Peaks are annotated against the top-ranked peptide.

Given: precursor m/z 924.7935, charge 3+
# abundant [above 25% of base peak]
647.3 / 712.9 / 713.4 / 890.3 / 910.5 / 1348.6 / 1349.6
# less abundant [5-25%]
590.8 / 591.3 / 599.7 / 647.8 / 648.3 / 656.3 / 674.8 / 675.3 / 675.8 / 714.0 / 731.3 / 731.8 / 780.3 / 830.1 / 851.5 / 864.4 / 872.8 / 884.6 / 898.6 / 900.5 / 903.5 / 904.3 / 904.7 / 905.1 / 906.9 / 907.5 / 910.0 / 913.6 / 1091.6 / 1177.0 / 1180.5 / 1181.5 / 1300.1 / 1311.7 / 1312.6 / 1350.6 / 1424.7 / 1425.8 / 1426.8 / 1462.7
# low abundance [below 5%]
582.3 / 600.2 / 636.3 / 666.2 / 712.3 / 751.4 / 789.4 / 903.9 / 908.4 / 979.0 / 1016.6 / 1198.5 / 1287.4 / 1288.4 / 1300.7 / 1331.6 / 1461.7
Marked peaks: 636.3 -> b3 | 656.3 -> b10^2+ | 674.8 -> y13^2+ | 712.9 -> b11^2+ | 751.4 -> b4 | 864.4 -> y8 | 907.5 -> b6-H2O | 908.4 -> b6-H2O M+1 | 1180.5 -> b9-H2O | 1181.5 -> b9-H2O M+1 | 1198.5 -> b9 | 1300.1 -> b23^2+ | 1311.7 -> b10 | 1312.6 -> b10 M+1 | 1348.6 -> y13 | 1424.7 -> b11 | 1425.8 -> b11 M+1 | 1461.7 -> y14
Candidates, best first:
#1 (tmtpro)-IAFDSSDASLLPGDTNDGGDVFVR: 90%
Formula: C114[13C]7H187N29[15N]2O43
Monoisotopic mass: 2771.3575 Da
Mass error: +0.4 ppm
Intensity explained: 29%
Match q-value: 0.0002
Taxon: Streptomyces formicae
Stretches of unproven order: I1-F3, S5-S9, P12-N16, D17-V23

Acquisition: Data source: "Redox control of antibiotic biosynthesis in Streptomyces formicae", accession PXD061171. This one is from Streptomyces formicae. Sample details: material: whole-cell biomass; medium: SFM agar; time: 5 days growth. The proteins underwent trypsin digestion. Recorded with CID fragmentation (instrument: Orbitrap Eclipse). Fragment masses are of low resolution, good to about 0.5 m/z.